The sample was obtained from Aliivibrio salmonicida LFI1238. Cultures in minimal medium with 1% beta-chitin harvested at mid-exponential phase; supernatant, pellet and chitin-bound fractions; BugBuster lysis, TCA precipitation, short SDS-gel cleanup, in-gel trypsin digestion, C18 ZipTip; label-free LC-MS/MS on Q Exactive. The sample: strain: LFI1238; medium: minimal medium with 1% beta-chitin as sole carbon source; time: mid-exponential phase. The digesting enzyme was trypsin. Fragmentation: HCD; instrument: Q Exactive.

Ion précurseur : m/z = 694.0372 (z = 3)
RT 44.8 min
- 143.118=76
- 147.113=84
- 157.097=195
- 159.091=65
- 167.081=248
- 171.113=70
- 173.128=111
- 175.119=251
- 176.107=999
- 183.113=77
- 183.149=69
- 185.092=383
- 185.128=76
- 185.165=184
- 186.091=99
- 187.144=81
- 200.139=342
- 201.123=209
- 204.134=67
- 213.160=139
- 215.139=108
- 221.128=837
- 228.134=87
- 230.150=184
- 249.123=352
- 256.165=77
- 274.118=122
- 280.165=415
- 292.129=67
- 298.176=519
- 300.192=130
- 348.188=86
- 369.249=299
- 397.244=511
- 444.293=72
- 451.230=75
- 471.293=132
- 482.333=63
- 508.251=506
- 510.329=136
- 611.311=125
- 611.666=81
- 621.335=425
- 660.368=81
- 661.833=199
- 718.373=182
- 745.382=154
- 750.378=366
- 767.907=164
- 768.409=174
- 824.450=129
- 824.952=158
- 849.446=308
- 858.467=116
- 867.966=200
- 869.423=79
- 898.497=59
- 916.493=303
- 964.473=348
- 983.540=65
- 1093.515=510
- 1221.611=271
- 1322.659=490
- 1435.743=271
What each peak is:
- y1 +R, 175.119
- y3 +FE, 451.230
- y4 +G, 508.251
- y5 +L, 621.335
- y6 +E, 750.378
- y7 +V, 849.446
- y8 +D, 964.473
- y9 +E, 1093.515
- y10 +K, 1221.611
- y10++, 611.311
- y11 +T, 1322.659
- y11++, 661.833
- y12 +I, 1435.743
- y12++, 718.373
- y13++ +V, 767.907
- y14++ +L, 824.450
- y15++ +S, 867.966
- y16++ +P, 916.493
- b2 +FT, 249.123
- a2, 221.128
- int. LG-CO, 143.118
- int. PS-CO, 157.097
- int. PS-H2O, 167.081
- int. LG, 171.113
- int. SL-CO, 173.128
- int. SL-H2O, 183.113
- int. PS, 185.092
- int. LV-CO, 185.165
- int. IT-CO, 187.144
- int. SL, 201.123
- int. LV, 213.160
- int. IT, 215.139
- int. TK, 230.150
- int. PSL-H2O, 280.165
- int. PSL, 298.176
- int. SLV, 300.192
- int. PSLV, 397.244
- int. PSLVI, 510.329
- y13++ isotope, 768.409
- y14++ isotope, 824.952
Potential peptides:
  FTPSLVITKEDVELGFER | almost certain
Monoisotopic mass: 2079.0888 Da | Bonds covered: 15 of 17 | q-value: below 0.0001 | Protein: Acetylornithine aminotransferase (aruC, B6EML3) | Residues the ladder does not order: F1-T2, F16-E17